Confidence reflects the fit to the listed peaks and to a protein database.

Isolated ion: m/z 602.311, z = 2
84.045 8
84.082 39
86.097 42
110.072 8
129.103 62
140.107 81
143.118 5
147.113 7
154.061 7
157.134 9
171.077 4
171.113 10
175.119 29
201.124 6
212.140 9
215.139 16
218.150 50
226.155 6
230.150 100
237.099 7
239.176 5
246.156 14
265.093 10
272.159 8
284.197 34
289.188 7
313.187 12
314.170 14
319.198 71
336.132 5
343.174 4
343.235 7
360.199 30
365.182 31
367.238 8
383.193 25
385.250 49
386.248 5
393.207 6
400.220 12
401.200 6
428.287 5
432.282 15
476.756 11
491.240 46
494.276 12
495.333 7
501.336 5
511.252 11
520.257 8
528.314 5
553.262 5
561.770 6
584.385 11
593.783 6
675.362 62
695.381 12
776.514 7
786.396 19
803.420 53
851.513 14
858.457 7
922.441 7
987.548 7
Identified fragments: y1+ +R 175.119, y2+ +A 246.156, y3+ +N 360.199, y4+ +M 491.240, y5+ +K(prop) 675.362, y6+ +Q 803.420, y7+ +K(prop) 987.548, y7++ 494.276, b3+ +ESK(prop) 401.200, y3-NH3+ 343.174, y6-NH3+ 786.396, b3-H2O+ 383.193, b4-H2O+ 511.252, int SK(prop)Q 400.220, imm(E-H2O) 84.045
Interpretation: ESK(prop)QK(prop)MNAR
Probability: 0.90
PTMs: propionylation on K3 and propionylation on K5
Molecular formula: C49H86N16O17S
Calculated monoisotopic mass: 1202.6078 Da
Intensity explained: 28%
Taxon: Homo sapiens
Precursor neutral mass: 1202.607 Da

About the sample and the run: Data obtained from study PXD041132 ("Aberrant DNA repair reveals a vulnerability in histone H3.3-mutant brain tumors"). Origin (species): Homo sapiens. Protease for the digest: trypsin. Run on Q Exactive HF, fragmented with HCD.